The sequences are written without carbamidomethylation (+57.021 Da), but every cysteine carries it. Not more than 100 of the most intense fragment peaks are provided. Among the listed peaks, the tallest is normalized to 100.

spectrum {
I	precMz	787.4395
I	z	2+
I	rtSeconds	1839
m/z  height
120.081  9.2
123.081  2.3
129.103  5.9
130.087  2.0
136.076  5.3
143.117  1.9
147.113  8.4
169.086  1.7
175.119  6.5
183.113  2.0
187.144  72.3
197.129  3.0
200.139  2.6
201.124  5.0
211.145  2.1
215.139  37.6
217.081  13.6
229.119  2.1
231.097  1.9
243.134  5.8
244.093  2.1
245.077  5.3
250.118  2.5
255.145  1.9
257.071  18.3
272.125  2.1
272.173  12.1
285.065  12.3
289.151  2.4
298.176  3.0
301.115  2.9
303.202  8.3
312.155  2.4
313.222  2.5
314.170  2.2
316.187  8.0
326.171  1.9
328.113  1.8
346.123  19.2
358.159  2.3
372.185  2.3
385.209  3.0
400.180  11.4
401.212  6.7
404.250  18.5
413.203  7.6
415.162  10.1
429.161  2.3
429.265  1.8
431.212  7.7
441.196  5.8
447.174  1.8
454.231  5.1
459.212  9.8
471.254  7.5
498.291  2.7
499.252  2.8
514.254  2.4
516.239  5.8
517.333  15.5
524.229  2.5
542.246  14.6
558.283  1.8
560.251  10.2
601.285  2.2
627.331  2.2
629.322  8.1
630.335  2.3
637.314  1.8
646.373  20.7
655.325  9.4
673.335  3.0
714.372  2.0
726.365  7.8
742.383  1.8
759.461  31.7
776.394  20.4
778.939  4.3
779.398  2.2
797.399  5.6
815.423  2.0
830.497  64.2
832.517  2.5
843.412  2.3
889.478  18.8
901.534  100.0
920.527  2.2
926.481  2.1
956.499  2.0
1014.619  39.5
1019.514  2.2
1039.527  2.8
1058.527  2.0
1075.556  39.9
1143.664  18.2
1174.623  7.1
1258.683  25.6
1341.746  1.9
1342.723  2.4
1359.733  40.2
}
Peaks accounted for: 129.103 -> y1-H2O+, 130.087 -> y1-NH3+, 147.113 -> y1+, 187.144 -> a2+, 197.129 -> b2-H2O+, 215.139 -> b2+, 217.081 -> int TD, 243.134 -> int EL, 245.077 -> int DE, 298.176 -> b3-H2O+, 303.202 -> y3+, 314.170 -> int ELA, 316.187 -> b3+, 328.113 -> int TDE-H2O, 346.123 -> int TDE, 358.159 -> int DEL, 385.209 -> int ELAA, 404.250 -> y4+, 413.203 -> b4-H2O+, 431.212 -> b4+, 517.333 -> y5+, 542.246 -> b5-H2O+, 560.251 -> b5+, 646.373 -> y6+, 655.325 -> b6-H2O+, 673.335 -> b6+, 726.365 -> b7-H2O+, 759.461 -> y7+, 797.399 -> b8-H2O+, 830.497 -> y8+, 901.534 -> y9+, 1014.619 -> y10+, 1039.527 -> b10-H2O+, 1143.664 -> y11+, 1258.683 -> y12+, 1359.733 -> y13+
Match: TLTDELAALQ(deam)ITGVK (confidence 99%)
PTMs: deamidation on Q10; Chemical formula: C69H120N16O25; Calculated monoisotopic mass: 1572.8611 Da; Precursor mass error: +2.2 ppm; Matched intensity: 67%; Cleavages seen: 12 of 14; Protein: Estradiol 17-beta-dehydrogenase 11 (HSD17B11, Q8NBQ5); Residues whose order the peaks leave open: T1-L2, G13-V14

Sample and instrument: The sample originates from Homo sapiens. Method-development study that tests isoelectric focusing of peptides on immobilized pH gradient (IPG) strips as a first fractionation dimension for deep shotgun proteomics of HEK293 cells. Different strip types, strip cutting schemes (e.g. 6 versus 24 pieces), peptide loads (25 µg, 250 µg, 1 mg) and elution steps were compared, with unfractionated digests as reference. Experimental condition: run type: fraction series; strain: HEK293; material: cells; fraction: 06. Protease for the digest: trypsin. For these spectra the fragmentation method was HCD.